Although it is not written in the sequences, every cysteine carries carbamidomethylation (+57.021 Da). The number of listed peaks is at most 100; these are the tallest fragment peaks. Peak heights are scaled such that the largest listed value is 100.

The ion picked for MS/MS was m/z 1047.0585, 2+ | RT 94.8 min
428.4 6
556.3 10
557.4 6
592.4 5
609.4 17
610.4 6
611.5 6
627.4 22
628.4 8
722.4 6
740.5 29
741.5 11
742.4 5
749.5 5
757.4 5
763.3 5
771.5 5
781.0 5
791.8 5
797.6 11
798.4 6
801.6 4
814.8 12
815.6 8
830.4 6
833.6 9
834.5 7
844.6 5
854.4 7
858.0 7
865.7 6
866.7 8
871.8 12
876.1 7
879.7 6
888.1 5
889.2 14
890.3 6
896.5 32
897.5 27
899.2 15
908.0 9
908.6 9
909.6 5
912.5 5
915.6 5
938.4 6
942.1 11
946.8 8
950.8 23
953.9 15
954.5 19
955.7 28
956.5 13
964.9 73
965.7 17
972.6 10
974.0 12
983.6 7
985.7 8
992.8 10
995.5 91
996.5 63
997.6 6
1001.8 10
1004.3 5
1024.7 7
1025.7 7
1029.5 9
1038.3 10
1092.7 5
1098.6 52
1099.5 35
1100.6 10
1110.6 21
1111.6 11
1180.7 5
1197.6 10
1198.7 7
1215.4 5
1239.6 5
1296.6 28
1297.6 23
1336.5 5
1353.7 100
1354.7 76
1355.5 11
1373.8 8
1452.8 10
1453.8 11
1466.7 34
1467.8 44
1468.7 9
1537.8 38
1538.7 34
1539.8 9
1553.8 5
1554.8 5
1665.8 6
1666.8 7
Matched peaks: 428.4 -> b4, 556.3 -> b5, 609.4 -> b6-H2O, 627.4 -> b6, 628.4 -> b6 iso1, 740.5 -> b7, 741.5 -> b7 iso1, 797.6 -> b8, 798.4 -> b8 iso1, 833.6 -> y15++, 854.4 -> b9, 896.5 -> y7, 908.0 -> b17++, 964.9 -> b18++, 983.6 -> b10, 995.5 -> y8, 996.5 -> y8 iso1, 1038.3 -> parent-H2O++, 1098.6 -> b11, 1099.5 -> b11 iso1, 1110.6 -> y9, 1111.6 -> y9 iso1, 1180.7 -> b12-NH3, 1197.6 -> b12, 1198.7 -> b12 iso1, 1239.6 -> y10, 1296.6 -> y11, 1297.6 -> y11 iso1, 1353.7 -> y12, 1354.7 -> y12 iso1, 1452.8 -> b14, 1453.8 -> b14 iso1, 1466.7 -> y13, 1537.8 -> y14, 1538.7 -> y14 iso1, 1553.8 -> b15, 1554.8 -> b15 iso1, 1665.8 -> y15, 1666.8 -> y15 iso1
Candidates, best first:
#1 SVIQKALGGEDVRVTCTLF 0.99
Modifications: only the fixed ones; Elemental formula: C91H153N25O29S; Theoretical neutral mass: 2092.0987 Da; From protein: Alpha-2-HS-glycoprotein (AHSG, P12763); Location: 233-251; Precursor neutral mass: 2092.102 Da; Specificity: one end was not made by the enzyme; Order not shown by the fragments: S1-Q4, R13-V14, C16-T17

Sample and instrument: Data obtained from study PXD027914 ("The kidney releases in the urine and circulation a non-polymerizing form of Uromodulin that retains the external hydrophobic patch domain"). This one is from Homo sapiens. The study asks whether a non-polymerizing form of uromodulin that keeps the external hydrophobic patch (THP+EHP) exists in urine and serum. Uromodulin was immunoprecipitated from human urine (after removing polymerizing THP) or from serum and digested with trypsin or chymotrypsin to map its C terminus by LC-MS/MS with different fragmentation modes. The digest was prepared with chymotrypsin. Peptide fragmentation: CID. Low-resolution MS/MS; allow 0.5 m/z on fragment masses.